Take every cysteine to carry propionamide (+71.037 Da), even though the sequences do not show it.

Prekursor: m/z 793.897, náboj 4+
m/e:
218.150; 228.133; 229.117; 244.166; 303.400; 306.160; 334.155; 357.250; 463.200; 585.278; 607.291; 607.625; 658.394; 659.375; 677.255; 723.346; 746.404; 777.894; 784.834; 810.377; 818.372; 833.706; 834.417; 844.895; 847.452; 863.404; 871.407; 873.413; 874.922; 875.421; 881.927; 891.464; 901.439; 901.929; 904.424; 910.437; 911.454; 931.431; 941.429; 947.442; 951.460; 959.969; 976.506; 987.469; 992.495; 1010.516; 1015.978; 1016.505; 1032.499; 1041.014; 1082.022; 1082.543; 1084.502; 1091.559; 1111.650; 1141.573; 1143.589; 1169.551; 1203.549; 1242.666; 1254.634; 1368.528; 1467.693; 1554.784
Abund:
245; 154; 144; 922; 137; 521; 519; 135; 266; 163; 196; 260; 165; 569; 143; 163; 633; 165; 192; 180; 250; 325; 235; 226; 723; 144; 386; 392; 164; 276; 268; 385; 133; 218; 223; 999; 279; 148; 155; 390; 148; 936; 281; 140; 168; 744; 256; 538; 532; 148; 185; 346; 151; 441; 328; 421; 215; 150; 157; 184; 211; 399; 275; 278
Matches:
1) ASM[Oxidation]ENQPHSKPLPSDIAVIMYTSGSTGLPK, probability 0.90
Monoisotopic mass: 3171.5580 Da
Backbone bonds with an ion: 12 of 29
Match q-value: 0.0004
From protein: Fatty acid CoA ligase Acsl3 (ACSL3, O95573)
Position in protein: 266-295
Taxon: Homo sapiens
Neutral mass: 3171.559 Da
Peaks accounted for: y2 244.166 | y3 357.250 | y7 659.375 | y8 746.404 | y9 847.452 | y10 1010.516 | y11 1141.573 | y12 1254.634 | b6 677.255 | b15^2+ 818.372 | b16^2+ 874.922 | b17^2+ 910.437 | b17^3+ 607.291 | b18^2+ 959.969 | b19^2+ 1016.505 | b20^2+ 1082.022 | y10-H2O 992.495 | b17-H2O^2+ 901.439 | b17-NH3^2+ 901.929 | b18-NH3^2+ 951.460 | p-CH4SO^4+ 777.894 | DI internal 229.117 | b17^3+ iso1 607.625 | b16^2+ iso1 875.421

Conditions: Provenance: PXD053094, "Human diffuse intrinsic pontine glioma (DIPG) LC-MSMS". The sample comes from Homo sapiens. The sample: material: anti-Flag immunoprecipitate from whole-cell lysate; extract: Flag affinity pull-down, SDS-PAGE gel bands. Digestion enzyme: trypsin. The peptide ions were fragmented by HCD; the mass spectrometer was Q Exactive HF.